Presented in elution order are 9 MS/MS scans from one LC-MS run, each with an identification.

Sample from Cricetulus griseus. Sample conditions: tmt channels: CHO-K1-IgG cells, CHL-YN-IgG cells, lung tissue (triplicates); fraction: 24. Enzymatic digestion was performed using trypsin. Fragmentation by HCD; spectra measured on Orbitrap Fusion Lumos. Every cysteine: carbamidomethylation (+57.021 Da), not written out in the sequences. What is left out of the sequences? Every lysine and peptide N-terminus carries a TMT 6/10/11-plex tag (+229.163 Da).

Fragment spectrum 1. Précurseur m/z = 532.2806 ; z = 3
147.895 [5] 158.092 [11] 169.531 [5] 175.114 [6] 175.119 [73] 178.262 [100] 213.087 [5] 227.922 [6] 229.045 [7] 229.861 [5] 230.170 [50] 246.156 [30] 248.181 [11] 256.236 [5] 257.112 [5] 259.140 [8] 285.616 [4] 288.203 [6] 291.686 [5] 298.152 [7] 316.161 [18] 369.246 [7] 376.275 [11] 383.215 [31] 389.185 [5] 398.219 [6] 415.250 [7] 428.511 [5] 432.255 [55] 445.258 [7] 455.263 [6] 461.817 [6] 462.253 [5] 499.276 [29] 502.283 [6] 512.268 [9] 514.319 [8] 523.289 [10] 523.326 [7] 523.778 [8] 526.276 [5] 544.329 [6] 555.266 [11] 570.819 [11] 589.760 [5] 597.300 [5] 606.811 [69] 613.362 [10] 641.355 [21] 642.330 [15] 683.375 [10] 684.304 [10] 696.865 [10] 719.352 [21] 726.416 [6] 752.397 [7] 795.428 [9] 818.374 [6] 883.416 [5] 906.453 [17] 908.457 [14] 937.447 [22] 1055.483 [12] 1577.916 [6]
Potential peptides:
1) GAGSRPGVEGDAHR: high
Monoisotopic mass: 1593.8175 Da
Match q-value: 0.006
Organism: Cricetulus griseus
Neutral mass: 1593.820 Da
Order taken from the database: G1-G3, P6-V8, G10-D11
Assigned peaks:
- 175.12: y1
- 383.22: y3
- 555.27: y5
- 684.30: y6
- 937.45: y9
- 415.25: b3
- 502.28: b4
- 606.81: b11++
- 642.33: b12++
- 158.09: y1-NH3
- 641.36: b5-NH3
- 795.43: b7-NH3
- 398.22: b7-NH3++
- 526.28: p-H2O+++
- 230.17: cleaved tag

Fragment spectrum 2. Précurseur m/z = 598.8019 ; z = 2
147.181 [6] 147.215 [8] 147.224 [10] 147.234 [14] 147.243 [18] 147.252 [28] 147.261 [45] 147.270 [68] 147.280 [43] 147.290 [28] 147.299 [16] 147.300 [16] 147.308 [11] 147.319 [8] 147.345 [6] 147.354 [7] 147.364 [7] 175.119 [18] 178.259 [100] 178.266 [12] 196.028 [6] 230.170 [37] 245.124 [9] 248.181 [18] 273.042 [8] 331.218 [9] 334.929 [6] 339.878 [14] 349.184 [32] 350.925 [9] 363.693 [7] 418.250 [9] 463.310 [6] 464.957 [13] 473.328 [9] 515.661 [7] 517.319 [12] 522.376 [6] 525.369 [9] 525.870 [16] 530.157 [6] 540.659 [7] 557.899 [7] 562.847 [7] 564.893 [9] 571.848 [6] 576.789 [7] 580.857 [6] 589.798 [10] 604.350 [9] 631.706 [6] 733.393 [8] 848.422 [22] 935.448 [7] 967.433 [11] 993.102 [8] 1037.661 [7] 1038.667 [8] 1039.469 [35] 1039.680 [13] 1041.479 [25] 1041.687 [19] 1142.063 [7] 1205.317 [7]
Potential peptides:
1) TSVSEDSSR: fairly high
Monoisotopic mass: 1195.5883 Da
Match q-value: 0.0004
Organism: Cricetulus griseus
Neutral mass: 1195.589 Da
Order taken from the database: none
Assigned peaks:
- 175.12: y1
- 349.18: y3
- 331.22: b1
- 418.25: b2
- 517.32: b3
- 604.35: b4
- 733.39: b5
- 848.42: b6
- 935.45: b7
- 245.12: y2-NH3
- 589.80: p-H2O++
- 230.17: cleaved tag

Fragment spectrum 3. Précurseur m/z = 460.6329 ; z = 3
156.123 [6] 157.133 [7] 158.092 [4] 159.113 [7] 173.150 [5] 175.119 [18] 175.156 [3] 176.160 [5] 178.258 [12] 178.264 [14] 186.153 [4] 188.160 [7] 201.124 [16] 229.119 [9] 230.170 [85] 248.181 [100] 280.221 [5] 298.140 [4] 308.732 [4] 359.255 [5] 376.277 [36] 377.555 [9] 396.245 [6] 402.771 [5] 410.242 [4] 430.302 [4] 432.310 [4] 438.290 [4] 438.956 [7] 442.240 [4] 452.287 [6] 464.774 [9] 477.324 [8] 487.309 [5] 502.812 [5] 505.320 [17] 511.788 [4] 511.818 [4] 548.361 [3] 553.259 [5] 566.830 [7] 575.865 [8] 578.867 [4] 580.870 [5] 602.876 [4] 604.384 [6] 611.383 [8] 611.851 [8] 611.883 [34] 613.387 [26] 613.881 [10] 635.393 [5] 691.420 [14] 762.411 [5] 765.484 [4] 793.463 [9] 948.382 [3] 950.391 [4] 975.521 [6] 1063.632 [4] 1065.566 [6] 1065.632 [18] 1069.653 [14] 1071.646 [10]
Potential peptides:
1) KGTSATK: fairly high
Monoisotopic mass: 1378.8752 Da
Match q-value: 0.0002
Neutral mass: 1378.877 Da
Order taken from the database: G2-T3
Assigned peaks:
- 376.28: y1
- 477.32: y2
- 548.36: y3
- 635.39: y4
- 793.46: y6
- 452.29: b5++
- 502.81: b6++
- 230.17: cleaved tag

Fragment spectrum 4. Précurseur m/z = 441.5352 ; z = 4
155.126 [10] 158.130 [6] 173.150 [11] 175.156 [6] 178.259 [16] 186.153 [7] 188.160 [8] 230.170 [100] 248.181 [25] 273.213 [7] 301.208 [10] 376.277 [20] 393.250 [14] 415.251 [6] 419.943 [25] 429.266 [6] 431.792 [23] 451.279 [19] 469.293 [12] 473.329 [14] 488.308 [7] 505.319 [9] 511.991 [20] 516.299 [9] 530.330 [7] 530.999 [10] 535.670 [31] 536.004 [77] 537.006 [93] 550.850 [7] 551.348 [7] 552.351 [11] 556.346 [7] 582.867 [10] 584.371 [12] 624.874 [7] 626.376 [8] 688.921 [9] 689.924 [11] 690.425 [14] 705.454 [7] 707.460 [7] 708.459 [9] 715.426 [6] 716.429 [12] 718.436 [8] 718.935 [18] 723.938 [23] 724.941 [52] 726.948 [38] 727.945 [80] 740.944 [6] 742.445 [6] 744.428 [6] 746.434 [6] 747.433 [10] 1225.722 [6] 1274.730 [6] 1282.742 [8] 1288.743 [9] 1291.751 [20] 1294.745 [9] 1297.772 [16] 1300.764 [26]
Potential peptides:
1) AQKDKEK: fairly high
Monoisotopic mass: 1762.1124 Da
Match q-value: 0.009
Neutral mass: 1762.112 Da
Order taken from the database: K3-D4
Assigned peaks:
- 376.28: y1
- 505.32: y2
- 431.79: y3++
- 488.31: y6+++
- 301.21: b1
- 429.27: b2
- 451.28: b4++
- 273.21: a1
- 230.17: cleaved tag

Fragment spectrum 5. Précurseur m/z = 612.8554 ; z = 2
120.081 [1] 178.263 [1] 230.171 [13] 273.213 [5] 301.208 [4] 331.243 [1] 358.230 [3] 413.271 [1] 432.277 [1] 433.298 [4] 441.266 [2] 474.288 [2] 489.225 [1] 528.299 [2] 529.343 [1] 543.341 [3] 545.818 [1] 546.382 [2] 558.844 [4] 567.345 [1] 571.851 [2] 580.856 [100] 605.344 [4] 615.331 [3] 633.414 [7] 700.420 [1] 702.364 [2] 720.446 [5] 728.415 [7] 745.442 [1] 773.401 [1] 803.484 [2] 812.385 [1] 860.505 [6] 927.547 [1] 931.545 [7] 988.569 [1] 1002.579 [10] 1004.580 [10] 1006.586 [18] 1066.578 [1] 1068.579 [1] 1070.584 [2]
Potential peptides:
1) AGM(ox)SSLKG: fairly high
Monoisotopic mass: 1223.6950 Da
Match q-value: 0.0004
Organism: Cricetulus griseus
Neutral mass: 1223.696 Da
Order taken from the database: K7-G8
Assigned peaks:
- 433.30: y2
- 546.38: y3
- 633.41: y4
- 720.45: y5
- 301.21: b1
- 358.23: b2
- 803.48: y6-CH4SO
- 860.51: y7-CH4SO
- 441.27: b3-CH4SO
- 528.30: b4-CH4SO
- 615.33: b5-CH4SO
- 728.42: b6-CH4SO
- 273.21: a1
- 580.86: p-CH4SO++
- 230.17: cleaved tag

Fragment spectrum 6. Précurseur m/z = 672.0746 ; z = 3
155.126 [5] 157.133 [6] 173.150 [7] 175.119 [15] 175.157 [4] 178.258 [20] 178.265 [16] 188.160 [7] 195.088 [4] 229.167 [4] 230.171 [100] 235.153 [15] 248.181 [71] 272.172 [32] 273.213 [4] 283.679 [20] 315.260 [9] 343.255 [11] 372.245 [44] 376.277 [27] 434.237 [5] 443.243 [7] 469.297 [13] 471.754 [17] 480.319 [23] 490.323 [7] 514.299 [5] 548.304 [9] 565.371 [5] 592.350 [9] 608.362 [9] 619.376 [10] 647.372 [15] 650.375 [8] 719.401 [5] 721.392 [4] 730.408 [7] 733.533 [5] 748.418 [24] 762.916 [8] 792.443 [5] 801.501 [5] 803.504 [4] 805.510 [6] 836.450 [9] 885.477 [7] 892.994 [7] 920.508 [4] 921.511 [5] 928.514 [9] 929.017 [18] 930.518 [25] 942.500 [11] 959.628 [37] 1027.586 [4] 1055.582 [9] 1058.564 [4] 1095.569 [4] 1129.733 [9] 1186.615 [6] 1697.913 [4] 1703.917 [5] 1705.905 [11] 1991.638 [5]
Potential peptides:
1) GFGGVTHGLPEKK: high
Monoisotopic mass: 2013.1980 Da
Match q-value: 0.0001
Organism: Cricetulus griseus
Neutral mass: 2013.202 Da
Order taken from the database: G1-G4, P10-E11
Assigned peaks:
- 376.28: y1
- 733.53: y2
- 959.63: y4
- 480.32: y4++
- 1129.73: y6
- 565.37: y6++
- 548.30: b4
- 647.37: b5
- 748.42: b6
- 885.48: b7
- 443.24: b7++
- 942.50: b8
- 471.75: b8++
- 1055.58: b9
- 730.41: b6-H2O
- 434.24: b7-H2O++
- 619.38: a5
- 1027.59: a9
- 230.17: cleaved tag

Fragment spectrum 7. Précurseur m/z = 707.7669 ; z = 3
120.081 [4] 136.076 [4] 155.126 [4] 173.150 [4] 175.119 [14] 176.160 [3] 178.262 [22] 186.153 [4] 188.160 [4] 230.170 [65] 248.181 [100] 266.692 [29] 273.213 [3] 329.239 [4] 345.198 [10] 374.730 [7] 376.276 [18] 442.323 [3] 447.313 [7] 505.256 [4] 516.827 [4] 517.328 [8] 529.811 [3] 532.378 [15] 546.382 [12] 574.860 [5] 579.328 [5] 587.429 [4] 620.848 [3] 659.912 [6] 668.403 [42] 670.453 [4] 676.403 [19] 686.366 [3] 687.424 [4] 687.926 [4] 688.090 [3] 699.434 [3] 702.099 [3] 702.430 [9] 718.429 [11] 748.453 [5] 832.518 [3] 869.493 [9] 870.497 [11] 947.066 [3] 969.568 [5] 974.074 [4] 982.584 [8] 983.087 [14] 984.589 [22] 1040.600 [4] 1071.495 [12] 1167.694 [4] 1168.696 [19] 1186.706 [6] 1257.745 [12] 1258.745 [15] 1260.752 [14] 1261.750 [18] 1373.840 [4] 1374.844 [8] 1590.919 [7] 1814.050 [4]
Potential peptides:
1) KLASSSLLDTDKR: fairly high
Monoisotopic mass: 2120.2774 Da
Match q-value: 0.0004
Organism: Cricetulus griseus
Neutral mass: 2120.279 Da
Order taken from the database: L2-S6, L7-D9, T10-D11
Assigned peaks:
- 175.12: y1
- 532.38: y2
- 266.69: y2++
- 748.45: y4
- 374.73: y4++
- 587.43: b1
- 516.83: b6++
- 1373.84: b9
- 687.42: b9++
- 702.10: p-NH3+++
- 230.17: cleaved tag
- 687.93: b9++ M+1

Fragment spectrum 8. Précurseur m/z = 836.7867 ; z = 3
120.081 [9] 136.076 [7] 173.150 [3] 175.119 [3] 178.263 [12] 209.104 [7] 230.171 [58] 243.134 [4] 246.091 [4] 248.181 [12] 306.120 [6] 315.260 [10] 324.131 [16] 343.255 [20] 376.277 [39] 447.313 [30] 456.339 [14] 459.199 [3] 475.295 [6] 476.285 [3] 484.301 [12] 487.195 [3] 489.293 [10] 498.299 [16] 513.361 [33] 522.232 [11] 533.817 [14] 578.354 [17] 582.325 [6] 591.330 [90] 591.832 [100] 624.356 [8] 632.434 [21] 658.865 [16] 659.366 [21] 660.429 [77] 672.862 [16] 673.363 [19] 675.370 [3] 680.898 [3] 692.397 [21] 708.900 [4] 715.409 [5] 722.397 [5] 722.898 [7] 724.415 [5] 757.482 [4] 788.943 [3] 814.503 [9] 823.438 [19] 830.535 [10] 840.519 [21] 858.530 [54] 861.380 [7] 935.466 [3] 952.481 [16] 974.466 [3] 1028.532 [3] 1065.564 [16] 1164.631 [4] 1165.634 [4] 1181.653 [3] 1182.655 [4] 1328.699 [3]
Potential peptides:
1) LLGFPTHADYVLEMNMAK: high
Monoisotopic mass: 2507.3322 Da
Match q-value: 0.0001
Neutral mass: 2507.338 Da
Order taken from the database: none
Assigned peaks:
- 376.28: y1
- 447.31: y2
- 578.35: y3
- 692.40: y4
- 823.44: y5
- 952.48: y6
- 1065.56: y7
- 1164.63: y8
- 343.26: b1
- 456.34: b2
- 513.36: b3
- 660.43: b4
- 757.48: b5
- 858.53: b6
- 498.30: b7++
- 533.82: b8++
- 1181.65: b9
- 591.33: b9++
- 672.86: b10++
- 722.40: b11++
- 675.37: y4-NH3
- 840.52: b6-H2O
- 489.29: b7-H2O++
- 582.33: b9-H2O++
- 315.26: a1
- 632.43: a4
- 830.54: a6
- 209.10: internal-HA
- 243.13: internal-LE
- 246.09: internal-MN
- 324.13: internal-HAD
- 487.20: internal-HADY
- 522.23: internal-PTHAD
- 120.08: Imm-F
- 136.08: Imm-Y
- 230.17: cleaved tag
- 591.83: b9++ M+1
- 673.36: b10++ M+1
- 722.90: b11++ M+1
- 1165.63: y8 M+1
- 1182.66: b9 M+1

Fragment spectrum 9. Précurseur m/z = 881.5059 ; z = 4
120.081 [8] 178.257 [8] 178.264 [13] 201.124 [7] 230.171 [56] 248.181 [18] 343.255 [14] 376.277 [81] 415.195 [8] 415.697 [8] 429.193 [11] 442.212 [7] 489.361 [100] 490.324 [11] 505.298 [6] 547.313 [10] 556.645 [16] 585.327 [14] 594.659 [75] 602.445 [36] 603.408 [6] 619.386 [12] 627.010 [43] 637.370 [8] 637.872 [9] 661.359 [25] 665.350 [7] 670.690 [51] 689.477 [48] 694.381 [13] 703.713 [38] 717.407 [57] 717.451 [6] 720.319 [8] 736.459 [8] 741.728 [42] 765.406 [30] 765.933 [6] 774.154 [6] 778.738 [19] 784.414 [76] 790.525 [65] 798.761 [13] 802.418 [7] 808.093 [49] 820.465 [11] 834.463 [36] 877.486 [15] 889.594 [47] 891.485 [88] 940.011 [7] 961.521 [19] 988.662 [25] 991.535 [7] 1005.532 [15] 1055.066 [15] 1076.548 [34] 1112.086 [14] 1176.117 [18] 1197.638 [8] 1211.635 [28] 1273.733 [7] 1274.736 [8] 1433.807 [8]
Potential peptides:
1) LFLNEDDKPHNPMVNAGAIVVTSLIK: high
Monoisotopic mass: 3521.9888 Da
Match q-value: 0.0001
Neutral mass: 3521.994 Da
Order taken from the database: E5-D6
Assigned peaks:
- 376.28: y1
- 489.36: y2
- 602.45: y3
- 689.48: y4
- 790.53: y5
- 889.59: y6
- 988.66: y7
- 343.26: b1
- 490.32: b2
- 603.41: b3
- 717.45: b4
- 961.52: b6
- 1076.55: b7
- 1433.81: b8
- 717.41: b8++
- 765.93: b9++
- 834.46: b10++
- 556.65: b10+++
- 891.49: b11++
- 594.66: b11+++
- 940.01: b12++
- 627.01: b12+++
- 1005.53: b13++
- 670.69: b13+++
- 1055.07: b14++
- 703.71: b14+++
- 1112.09: b15++
- 741.73: b15+++
- 765.41: b16+++
- 1176.12: b17++
- 784.41: b17+++
- 1211.64: b18++
- 808.09: b18+++
- 201.12: internal-VT
- 442.21: internal-NPMV
- 120.08: Imm-F
- 230.17: cleaved tag